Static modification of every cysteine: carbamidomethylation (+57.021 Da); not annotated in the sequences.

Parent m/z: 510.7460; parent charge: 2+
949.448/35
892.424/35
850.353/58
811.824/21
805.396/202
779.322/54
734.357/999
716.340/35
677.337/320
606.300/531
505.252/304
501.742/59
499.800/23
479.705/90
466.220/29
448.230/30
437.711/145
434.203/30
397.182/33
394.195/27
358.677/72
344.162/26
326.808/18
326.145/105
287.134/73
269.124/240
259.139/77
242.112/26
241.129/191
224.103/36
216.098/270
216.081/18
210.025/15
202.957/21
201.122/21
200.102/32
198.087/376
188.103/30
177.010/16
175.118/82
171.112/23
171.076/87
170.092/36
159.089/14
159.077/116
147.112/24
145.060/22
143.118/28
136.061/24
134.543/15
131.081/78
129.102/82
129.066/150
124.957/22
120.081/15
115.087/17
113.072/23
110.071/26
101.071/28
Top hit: AGSAGATGSWR
P(correct): 99%
Modified residues: none
Formula: C42H65N15O15
Calculated mass: 1019.4785 Da
Mass error: -1.0 ppm
Backbone bonds with an ion: 9 of 10
From protein: Breast cancer anti-estrogen resistance protein 1 (BCAR1, P56945)
Organism: Homo sapiens
Observed mass: 1019.477 Da
Residues the ladder does not order: S9-W10
Marked peaks:
175.118	y1+
448.230	y3+
505.252	y4+
606.300	y5+
677.337	y6+
734.357	y7+
805.396	y8+
892.424	y9+
949.448	y10+
129.066	b2+
216.098	b3+
287.134	b4+
716.340	y7-H2O+
358.677	y7-H2O++
394.195	y8-H2O++
437.711	y9-H2O++
466.220	y10-H2O++
198.087	b3-H2O+
269.124	b4-H2O+
326.145	b5-H2O+
397.182	b6-H2O+
101.071	a2+
188.103	a3+
259.139	a4+
501.742	p-H2O++
131.081	internal-SA-CO
145.060	internal-GS
159.077	internal-SA
200.102	internal-AGA
159.089	imm(W)

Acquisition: Taxonomy: Homo sapiens. Experimental condition: strain: HUVEC; material: endothelial cell lysate immunoprecipitate; genotype: p130Cas 15F mutant overexpression; treatment: VEGF; time: 60 min; extract: p130Cas IP; method: nanoLC-MS/MS Q Exactive, label-free DDA. The method of fragmentation was HCD.